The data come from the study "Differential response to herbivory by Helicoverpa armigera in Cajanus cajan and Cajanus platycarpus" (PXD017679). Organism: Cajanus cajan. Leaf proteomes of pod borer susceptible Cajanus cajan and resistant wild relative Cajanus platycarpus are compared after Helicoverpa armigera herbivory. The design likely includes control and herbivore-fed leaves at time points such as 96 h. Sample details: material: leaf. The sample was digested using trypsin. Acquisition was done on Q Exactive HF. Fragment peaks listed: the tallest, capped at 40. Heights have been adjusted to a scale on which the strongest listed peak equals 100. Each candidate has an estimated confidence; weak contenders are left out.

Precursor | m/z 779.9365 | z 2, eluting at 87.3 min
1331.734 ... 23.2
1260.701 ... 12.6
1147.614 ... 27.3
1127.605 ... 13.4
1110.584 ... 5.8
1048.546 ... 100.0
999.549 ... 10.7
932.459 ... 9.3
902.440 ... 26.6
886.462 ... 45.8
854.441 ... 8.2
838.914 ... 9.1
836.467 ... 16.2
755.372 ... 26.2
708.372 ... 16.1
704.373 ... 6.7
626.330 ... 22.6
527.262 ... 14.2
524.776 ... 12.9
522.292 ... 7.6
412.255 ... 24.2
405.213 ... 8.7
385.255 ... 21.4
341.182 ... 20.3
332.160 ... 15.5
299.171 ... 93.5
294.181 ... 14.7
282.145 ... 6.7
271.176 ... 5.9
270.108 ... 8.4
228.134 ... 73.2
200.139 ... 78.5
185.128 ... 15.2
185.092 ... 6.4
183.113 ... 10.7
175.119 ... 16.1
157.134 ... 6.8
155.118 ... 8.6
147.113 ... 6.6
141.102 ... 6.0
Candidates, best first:
1. NIALVPDKWVEFK (prob. 99%)
Modified residues: none
Elemental formula: C75H115N17O19
Calculated mass: 1557.8555 Da
Intensity explained: 73%
Backbone bonds with an ion: 9 of 12
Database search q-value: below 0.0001
Observed mass: 1557.858 Da
Stretches of unproven order: N1-I2, P6-D7, V10-E11
Fragment matches: 147.11 is y1 | 294.18 is y2 | 522.29 is y4 | 708.37 is y5 | 836.47 is y6 | 1048.55 is y8 | 524.78 is y8++ | 1147.61 is y9 | 1260.70 is y10 | 1331.73 is y11 | 228.13 is b2 | 299.17 is b3 | 412.26 is b4 | 405.21 is y3-H2O | 282.15 is b3-NH3 | 200.14 is a2 | 271.18 is a3 | 157.13 is internal IA-CO | 185.13 is internal IA | 341.18 is internal PDK | 527.26 is internal PDKW | 626.33 is internal PDKWV | 755.37 is internal PDKWVE